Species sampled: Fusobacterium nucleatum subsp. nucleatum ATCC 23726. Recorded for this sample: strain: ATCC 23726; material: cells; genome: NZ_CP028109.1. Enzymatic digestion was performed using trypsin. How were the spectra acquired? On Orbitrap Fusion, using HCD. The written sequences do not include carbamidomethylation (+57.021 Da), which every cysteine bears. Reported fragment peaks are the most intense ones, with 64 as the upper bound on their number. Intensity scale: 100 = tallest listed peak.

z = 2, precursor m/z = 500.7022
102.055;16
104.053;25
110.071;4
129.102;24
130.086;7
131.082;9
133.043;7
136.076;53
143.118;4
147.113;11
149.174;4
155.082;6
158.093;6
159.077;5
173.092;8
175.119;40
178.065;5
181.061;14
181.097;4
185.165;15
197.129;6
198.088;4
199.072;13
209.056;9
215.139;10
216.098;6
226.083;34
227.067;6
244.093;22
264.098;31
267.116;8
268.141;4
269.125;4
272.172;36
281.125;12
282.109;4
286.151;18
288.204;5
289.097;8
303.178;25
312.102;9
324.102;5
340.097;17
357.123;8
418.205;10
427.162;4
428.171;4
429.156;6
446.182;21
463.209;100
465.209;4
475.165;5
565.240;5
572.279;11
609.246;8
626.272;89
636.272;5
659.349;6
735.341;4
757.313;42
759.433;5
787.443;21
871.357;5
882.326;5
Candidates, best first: {"ENMYCQR": 0.99}
Elemental formula: C39H61N13O14S2; Precursor mass error: -0.4 ppm; Intensity explained: 58%; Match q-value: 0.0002
Marked peaks: 175.119 y1; 303.178 y2; 463.209 y3; 626.272 y4; 757.313 y5; 871.357 y6; 244.093 b2; 158.093 y1-NH3; 286.151 y2-NH3; 446.182 y3-NH3; 609.246 y4-NH3; 226.083 b2-H2O; 227.067 b2-NH3; 357.123 b3-H2O; 102.055 a1; 216.098 a2; 289.097 internal-CQ; 324.102 internal-YC; 104.053 imm(M); 133.043 imm(C(cam)); 136.076 imm(Y)